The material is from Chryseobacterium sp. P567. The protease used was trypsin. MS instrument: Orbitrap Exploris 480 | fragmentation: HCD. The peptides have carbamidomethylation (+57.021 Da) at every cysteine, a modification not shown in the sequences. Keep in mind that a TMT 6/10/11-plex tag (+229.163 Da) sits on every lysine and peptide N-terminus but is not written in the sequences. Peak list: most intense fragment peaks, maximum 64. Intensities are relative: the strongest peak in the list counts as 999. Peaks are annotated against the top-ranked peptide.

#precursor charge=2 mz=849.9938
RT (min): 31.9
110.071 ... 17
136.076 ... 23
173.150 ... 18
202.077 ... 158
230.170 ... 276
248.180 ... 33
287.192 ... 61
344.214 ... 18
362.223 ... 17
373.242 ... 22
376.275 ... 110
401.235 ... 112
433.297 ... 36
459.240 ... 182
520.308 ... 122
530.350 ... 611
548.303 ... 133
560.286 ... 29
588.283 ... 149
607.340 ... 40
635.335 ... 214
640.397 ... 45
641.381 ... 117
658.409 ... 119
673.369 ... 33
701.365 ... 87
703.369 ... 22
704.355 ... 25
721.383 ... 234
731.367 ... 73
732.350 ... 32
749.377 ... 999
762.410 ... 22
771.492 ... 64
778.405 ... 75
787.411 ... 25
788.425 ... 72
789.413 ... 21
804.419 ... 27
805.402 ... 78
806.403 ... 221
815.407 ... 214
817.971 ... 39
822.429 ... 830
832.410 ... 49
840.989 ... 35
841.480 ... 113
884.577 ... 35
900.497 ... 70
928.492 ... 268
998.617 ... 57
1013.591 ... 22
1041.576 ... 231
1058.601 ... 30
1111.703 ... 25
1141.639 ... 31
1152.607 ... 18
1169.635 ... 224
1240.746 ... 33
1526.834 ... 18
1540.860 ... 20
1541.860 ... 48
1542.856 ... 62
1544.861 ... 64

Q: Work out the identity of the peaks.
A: y1 at 376.275, y2 at 433.297, y3 at 530.350, y4 at 658.409, y5 at 771.492, y6 at 884.577, y7 at 998.617, y8 at 1111.703, y9 at 1240.746, b1 at 287.192, b2 at 344.214, b3 at 459.240, b4 at 588.283, b5 at 701.365, b6 at 815.407, b7 at 928.492, b8 at 1041.576, b9 at 1169.635, y4-H2O at 640.397, y4-NH3 at 641.381, b9-NH3 at 1152.607, a4 at 560.286, a5 at 673.369, a6 at 787.411, a7 at 900.497, a9 at 1141.639, prec-H2O++ at 840.989, prec-NH3++ at 841.480, tag ion at 230.170

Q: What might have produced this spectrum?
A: GGDEINLIQPGK [99%]

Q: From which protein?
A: PQQ-dependent sugar dehydrogenase (EU348_13780, A0A411DPA1, Chryseobacterium indologenes), residues 276 to 287.